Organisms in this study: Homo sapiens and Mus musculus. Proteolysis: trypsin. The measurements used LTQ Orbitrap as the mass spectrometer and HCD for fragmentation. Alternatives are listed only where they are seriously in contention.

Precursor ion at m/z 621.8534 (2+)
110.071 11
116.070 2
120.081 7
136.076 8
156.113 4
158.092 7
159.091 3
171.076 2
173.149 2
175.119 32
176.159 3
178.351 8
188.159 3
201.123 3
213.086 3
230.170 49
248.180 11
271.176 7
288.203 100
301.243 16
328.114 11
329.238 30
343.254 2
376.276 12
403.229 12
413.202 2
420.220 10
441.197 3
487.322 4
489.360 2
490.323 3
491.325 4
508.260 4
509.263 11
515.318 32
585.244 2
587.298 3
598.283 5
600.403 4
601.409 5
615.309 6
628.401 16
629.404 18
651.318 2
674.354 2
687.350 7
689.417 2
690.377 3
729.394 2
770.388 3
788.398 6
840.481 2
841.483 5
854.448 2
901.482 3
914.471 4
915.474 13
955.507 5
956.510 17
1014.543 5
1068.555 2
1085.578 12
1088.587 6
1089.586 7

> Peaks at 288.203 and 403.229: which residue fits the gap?
Difference 115.026, in line with aspartate (D) (residue mass 115.027).

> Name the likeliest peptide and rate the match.
1. [TMT6plex]-VWIPDDLR 99%

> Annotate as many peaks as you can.
158.092	y1-NH3
159.091	W immonium
175.119	y1
213.086	int PD
230.170	cleaved tag
271.176	y2-NH3
288.203	y2
301.243	a1
328.114	int PDD
329.238	b1
403.229	y3
441.197	int IPDD
487.322	a2
515.318	b2
598.283	y5-NH3
600.403	a3
615.309	y5
628.401	b3
840.481	b5
914.471	y7
955.507	b6

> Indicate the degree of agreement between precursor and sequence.
From the calculated m/z, 621.8558, an error of -3.9 ppm follows.

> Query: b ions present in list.
b1, b2, b3, b5 and b6.

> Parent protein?
Peroxisomal ATPase PEX1 (PEX1, O43933, Homo sapiens), residues 412 to 419; the same sequence is also encoded elsewhere (other genes: 1).